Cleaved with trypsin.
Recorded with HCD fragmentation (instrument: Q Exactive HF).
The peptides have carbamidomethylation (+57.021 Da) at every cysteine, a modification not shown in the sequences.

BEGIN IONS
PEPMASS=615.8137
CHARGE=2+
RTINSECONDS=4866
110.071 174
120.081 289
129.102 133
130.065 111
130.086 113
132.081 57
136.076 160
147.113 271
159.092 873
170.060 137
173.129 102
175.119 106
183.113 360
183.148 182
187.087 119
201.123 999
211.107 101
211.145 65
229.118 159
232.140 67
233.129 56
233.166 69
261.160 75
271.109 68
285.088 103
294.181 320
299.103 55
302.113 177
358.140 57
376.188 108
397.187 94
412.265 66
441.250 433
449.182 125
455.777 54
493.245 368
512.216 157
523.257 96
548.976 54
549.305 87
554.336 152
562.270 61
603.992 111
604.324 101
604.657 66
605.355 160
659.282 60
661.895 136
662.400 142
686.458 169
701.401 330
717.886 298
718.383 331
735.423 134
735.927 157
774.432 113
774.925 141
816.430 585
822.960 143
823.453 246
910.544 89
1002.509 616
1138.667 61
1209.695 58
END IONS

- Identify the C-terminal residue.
  Lysine (K).

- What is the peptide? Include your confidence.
  1. EVWDFIFFK | almost certain

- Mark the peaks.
  120.08 [imm. F], 129.10 [y1-H2O+], 130.09 [y1-NH3+], 147.11 [y1+], 159.09 [imm. W], 201.12 [a2+], 211.11 [b2-H2O+], 229.12 [b2+], 233.17 [internal FI-CO], 261.16 [internal FI], 294.18 [y2+], 302.11 [internal WD], 376.19 [internal DFI], 397.19 [b3-H2O+], 441.25 [y3+], 449.18 [internal WDF], 493.25 [y7-NH3++], 512.22 [b4-H2O+], 523.26 [internal DFIF], 554.34 [y4+], 562.27 [internal WDFI], 659.28 [b5-H2O+], 701.40 [y5+], 816.43 [y6+], 1002.51 [y7+]

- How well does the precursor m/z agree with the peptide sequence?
  The theoretical value, m/z 615.8133, yields a relative error of +0.6 ppm.

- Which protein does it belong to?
  Leucine--tRNA ligase, cytoplasmic (F2P81_008991, A0A6A4SY25), residues 684 to 692 (other genes whose proteins hold it: 2).

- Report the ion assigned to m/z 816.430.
  Peak m/z 816.430 -> y6+: the last 6 residues (DFIFFK), charge 1+.